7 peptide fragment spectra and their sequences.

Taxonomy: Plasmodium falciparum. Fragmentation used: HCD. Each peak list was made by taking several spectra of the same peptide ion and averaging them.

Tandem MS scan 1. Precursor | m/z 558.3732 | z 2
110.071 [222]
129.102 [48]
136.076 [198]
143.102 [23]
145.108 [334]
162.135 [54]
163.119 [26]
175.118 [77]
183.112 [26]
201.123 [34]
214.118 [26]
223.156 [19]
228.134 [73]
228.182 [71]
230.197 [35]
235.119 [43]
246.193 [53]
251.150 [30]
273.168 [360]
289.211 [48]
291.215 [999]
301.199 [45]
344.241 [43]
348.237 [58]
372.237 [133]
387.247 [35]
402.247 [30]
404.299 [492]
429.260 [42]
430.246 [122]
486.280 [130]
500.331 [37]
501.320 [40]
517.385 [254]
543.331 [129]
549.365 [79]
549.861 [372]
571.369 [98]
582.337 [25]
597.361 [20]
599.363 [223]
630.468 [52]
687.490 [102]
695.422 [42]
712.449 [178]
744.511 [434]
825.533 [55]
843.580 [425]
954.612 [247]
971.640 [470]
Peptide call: [iTRAQ4plex]-QVGGLLLK[iTRAQ4plex] (99%)
Order not fixed by the main ion series: none
Peak assignments:
291.215  y1
404.299  y2
744.511  y6
843.580  y7
549.861  precursor-NH3++
273.168  b1
145.108  whole tag
517.385  y3
599.363  b5
712.449  b6
372.237  b2
486.280  b4
687.490  y5
571.369  a5
549.365  precursor-H2O++
228.134  int(GGL)
825.533  b7
630.468  y4
695.422  b6-NH3
429.260  b3
214.118  int(VGG)
582.337  b5-NH3

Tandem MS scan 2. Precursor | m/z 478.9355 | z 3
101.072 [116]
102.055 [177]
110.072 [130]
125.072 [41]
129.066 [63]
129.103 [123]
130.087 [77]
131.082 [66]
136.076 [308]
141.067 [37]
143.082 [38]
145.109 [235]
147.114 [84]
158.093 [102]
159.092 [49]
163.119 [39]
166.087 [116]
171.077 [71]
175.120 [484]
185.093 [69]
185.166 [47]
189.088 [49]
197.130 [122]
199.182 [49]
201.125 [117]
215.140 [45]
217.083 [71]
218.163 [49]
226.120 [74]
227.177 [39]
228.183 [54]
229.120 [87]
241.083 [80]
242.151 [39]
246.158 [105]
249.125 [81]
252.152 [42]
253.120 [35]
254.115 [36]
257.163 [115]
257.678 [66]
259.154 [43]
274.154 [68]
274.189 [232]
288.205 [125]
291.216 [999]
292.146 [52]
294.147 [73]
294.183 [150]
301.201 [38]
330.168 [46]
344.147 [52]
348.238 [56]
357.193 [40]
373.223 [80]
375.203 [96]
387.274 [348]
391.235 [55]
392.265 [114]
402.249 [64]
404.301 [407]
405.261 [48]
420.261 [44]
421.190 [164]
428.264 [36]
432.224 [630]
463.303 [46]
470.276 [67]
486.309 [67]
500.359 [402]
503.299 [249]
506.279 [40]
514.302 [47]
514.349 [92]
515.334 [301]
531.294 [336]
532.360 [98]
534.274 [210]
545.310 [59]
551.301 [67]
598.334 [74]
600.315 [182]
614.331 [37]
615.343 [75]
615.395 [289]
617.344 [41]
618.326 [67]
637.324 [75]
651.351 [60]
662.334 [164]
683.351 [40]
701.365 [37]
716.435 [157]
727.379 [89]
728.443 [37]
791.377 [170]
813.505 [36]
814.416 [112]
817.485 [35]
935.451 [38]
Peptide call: [iTRAQ4plex]-TEGVSTTDLIVR (99%)
Order not fixed by the main ion series: T7-D8
Peak assignments:
432.224  b3
175.120  y1
500.359  y4
387.274  y3
531.294  b4
503.299  a4
145.109  whole tag
274.189  y2
600.315  b5-H2O
102.055  imm(E)
716.435  y6
257.163  y2-NH3
246.158  b1
158.093  y1-NH3
375.203  b2
618.326  b5
218.163  a1
330.168  int(TDL)
357.193  b2-H2O
935.451  b8
701.365  b6-H2O
817.485  y7

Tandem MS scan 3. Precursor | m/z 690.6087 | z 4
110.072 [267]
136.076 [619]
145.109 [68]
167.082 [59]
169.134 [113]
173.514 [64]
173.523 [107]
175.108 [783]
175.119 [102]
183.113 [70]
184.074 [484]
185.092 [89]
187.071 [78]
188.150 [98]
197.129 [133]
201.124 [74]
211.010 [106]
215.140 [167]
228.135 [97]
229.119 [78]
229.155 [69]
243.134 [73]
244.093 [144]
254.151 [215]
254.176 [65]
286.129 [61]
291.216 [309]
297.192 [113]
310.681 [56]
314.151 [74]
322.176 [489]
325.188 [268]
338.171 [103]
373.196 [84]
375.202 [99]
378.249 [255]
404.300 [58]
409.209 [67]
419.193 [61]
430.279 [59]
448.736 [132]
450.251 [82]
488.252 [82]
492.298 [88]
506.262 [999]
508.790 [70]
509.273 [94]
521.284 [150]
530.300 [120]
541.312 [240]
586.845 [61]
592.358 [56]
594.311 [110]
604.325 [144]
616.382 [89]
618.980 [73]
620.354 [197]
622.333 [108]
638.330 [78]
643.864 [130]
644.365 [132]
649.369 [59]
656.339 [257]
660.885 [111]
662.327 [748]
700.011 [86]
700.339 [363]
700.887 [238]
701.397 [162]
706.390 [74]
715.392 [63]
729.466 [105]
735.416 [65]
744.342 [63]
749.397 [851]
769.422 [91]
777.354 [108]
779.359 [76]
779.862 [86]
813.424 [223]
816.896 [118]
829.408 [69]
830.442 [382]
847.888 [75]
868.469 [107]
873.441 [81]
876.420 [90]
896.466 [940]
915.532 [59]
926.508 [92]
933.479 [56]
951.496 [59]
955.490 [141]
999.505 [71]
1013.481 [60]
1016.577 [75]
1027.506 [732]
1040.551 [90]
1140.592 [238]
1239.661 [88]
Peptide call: [iTRAQ4plex]-NNPTELLNFVDQYLGQLDYSK[iTRAQ4plex] (99%)
From protein: Falcilysin (FLN, Q76NL8)
Order not fixed by the main ion series: N1-N2, P3-E5, F9-Q16
Peak assignments:
136.076  imm(Y)
700.339  b5
291.216  y1
656.339  y4
378.249  y2
541.312  y3
813.424  b6
926.508  b7
769.422  y5
1040.551  b8
373.196  b2
638.330  y4-H2O
145.109  whole tag

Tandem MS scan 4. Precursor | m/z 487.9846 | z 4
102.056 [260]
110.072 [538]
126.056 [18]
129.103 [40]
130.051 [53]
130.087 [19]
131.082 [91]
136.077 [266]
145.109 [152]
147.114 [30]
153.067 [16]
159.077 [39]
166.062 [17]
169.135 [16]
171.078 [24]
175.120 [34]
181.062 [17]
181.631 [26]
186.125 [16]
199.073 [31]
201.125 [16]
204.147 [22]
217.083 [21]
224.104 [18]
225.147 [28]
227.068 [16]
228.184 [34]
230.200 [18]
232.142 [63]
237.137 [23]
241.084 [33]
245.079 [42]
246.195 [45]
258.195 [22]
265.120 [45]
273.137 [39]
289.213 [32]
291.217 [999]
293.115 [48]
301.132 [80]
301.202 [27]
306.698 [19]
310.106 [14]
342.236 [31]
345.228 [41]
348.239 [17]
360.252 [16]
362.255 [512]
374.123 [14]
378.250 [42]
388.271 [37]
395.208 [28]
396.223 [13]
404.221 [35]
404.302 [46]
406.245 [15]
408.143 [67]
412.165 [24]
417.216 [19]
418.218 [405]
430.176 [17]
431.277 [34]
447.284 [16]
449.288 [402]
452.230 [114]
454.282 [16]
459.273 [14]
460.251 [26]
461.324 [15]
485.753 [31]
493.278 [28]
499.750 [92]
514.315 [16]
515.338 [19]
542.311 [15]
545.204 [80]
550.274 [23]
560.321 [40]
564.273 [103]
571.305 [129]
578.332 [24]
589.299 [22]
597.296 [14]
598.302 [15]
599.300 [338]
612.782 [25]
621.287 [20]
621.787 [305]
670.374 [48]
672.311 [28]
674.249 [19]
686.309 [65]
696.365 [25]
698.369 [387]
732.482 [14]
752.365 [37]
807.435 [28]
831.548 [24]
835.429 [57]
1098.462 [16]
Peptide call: [iTRAQ4plex]-SYGFVHYEDEESAK[iTRAQ4plex] (99%)
Order not fixed by the main ion series: none
Peak assignments:
291.217  y1
110.072  imm(H)
362.255  y2
418.218  b6++
449.288  y3
698.369  b5
599.300  b4
621.787  b9++
136.077  imm(Y)
102.056  imm(E)
145.109  whole tag
571.305  a4
452.230  b3
564.273  b8++
499.750  b7++
131.082  int(SA-CO)
301.132  int(HY)
545.204  int(HYED)
408.143  int(YED)
686.309  b10++
232.142  b1
835.429  b6
670.374  a5
293.115  int(YE)
265.120  int(YE-CO)
245.079  int(ED)
345.228  y2-NH3
560.321  y4-H2O
159.077  int(SA)
273.137  int(HY-CO)
431.277  y3-H2O
199.073  int(ES-H2O)
225.147  y3++
395.208  b2
807.435  a6
181.631  y2++
612.782  b9-H2O++
578.332  y4
412.165  int(HYE-H2O)
237.137  int(VH)
204.147  a1
217.083  int(ES)
430.176  int(HYE)
227.068  int(ED-H2O)
374.123  int(EDE)

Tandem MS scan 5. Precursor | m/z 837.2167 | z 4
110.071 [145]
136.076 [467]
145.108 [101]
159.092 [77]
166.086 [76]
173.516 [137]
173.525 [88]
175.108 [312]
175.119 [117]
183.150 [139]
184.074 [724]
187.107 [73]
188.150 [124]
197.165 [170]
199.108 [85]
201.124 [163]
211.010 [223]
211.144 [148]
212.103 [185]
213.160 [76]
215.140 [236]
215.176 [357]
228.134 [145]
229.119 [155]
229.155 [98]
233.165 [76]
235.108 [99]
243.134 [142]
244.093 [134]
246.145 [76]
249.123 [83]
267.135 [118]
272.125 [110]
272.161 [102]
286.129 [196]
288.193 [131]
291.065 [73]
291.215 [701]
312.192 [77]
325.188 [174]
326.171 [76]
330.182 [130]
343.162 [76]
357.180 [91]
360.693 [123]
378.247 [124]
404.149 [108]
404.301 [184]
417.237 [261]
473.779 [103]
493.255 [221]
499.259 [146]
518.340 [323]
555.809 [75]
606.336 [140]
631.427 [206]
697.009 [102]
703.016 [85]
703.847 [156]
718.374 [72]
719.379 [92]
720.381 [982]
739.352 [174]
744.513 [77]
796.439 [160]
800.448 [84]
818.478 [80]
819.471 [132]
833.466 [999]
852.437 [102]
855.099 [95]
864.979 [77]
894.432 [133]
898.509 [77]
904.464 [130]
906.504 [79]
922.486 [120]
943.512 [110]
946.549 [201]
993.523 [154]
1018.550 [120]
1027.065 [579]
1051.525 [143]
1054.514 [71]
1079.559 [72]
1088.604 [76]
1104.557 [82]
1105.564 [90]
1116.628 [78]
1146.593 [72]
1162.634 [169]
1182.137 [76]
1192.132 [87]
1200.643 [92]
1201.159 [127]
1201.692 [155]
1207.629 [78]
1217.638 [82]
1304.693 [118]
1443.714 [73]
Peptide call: [iTRAQ4plex]-NSFINILFSLPINYNHILDNDILNLK[iTRAQ4plex] (99%)
Order not fixed by the main ion series: N1-F3, F8-L10, P11-N13, Y14-I17, D19-D21
Peak assignments:
833.466  b6
720.381  b5
291.215  y1
1027.065  y16++
136.076  imm(Y)
518.340  y3
493.255  b3
631.427  y4
946.549  b7
404.301  y2
325.188  int(PIN)
739.352  int(PINYNH)
1162.634  b9-H2O
1201.692  y9
110.071  imm(H)
606.336  b4
1201.159  y19++ isotope
1018.550  y16-NH3++
145.108  whole tag
1200.643  y19++
1192.132  y19-NH3++
864.979  y13++
744.513  y5
343.162  int(LDN)
1088.604  y8

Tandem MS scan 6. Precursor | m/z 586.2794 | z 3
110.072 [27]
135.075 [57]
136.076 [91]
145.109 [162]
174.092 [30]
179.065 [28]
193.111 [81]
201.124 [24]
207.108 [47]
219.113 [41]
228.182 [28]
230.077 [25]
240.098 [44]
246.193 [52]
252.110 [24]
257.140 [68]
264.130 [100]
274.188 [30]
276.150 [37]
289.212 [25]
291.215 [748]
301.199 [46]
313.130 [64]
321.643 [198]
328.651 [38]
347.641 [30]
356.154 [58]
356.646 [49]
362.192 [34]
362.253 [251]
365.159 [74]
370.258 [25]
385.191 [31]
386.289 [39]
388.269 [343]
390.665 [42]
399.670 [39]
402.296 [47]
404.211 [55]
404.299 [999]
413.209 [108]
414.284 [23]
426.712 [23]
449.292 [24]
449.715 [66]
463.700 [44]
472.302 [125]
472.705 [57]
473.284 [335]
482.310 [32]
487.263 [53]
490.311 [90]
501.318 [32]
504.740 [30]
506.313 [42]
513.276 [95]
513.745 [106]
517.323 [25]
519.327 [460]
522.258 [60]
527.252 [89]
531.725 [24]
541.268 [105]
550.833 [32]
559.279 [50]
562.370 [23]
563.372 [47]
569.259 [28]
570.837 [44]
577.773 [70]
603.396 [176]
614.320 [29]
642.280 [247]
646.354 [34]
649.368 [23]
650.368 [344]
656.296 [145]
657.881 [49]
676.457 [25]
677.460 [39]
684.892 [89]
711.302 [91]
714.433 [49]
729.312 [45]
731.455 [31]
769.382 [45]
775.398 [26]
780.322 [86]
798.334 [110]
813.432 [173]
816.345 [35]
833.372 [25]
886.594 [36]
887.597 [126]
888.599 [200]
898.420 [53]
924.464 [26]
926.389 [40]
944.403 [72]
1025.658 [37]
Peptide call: [iTRAQ4plex]-MHNDSSQYMDLK[iTRAQ4plex] (99%)
Order not fixed by the main ion series: none
Peak assignments:
404.299  y2
291.215  y1
519.327  y3
650.368  y4
642.280  b4
321.643  b4++
813.432  y5
145.109  whole tag
798.334  b6-H2O
413.209  b2
264.130  b3++
711.302  b5-H2O
136.076  imm(Y)
527.252  b3
365.159  b5++
944.403  b7
313.130  b4-NH3++
356.154  b5-H2O++
472.705  b7++
356.646  b5-NH3++
207.108  b2++
729.312  b5
463.700  b7-H2O++
926.389  b7-H2O
386.289  y2-H2O
399.670  b6-H2O++
276.150  b1
816.345  b6
501.318  y3-H2O
274.188  y1-NH3
110.072  imm(H)
924.464  y6-NH3
230.077  int(ND)
252.110  int(HN)

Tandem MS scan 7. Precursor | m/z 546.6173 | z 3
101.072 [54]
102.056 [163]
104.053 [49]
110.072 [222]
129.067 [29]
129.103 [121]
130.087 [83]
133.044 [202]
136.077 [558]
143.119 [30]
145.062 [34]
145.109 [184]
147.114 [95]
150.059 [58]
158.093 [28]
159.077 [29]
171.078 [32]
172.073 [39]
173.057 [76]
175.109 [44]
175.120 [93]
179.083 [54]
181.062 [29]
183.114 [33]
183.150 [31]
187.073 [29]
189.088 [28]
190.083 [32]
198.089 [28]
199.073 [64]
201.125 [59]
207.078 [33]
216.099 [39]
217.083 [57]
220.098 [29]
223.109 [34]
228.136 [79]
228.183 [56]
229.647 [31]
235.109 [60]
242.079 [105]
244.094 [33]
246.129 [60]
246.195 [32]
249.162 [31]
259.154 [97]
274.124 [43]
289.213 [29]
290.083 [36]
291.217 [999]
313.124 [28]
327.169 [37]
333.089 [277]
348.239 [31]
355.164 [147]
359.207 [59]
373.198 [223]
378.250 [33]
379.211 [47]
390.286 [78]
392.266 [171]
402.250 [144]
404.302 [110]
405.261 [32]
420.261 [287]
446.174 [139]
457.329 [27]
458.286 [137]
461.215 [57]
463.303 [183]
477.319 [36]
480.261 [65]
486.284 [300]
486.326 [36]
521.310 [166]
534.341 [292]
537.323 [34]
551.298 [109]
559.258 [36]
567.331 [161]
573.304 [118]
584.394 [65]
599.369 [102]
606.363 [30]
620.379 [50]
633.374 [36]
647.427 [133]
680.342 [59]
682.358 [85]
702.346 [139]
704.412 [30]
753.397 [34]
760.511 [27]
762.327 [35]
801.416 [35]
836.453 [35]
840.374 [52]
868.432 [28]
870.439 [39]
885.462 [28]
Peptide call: [iTRAQ4plex]-NNILNGDADFEK[iTRAQ4plex] (99%)
Order not fixed by the main ion series: N5-G6
Peak assignments:
291.217  y1
486.284  b3
420.261  y2
373.198  b2
145.109  whole tag
102.056  imm(E)
567.331  y3
402.250  y2-H2O
458.286  a3
599.369  b4
259.154  b1
682.358  y4
753.397  y5
244.094  int(GDA)
868.432  y6
885.462  b7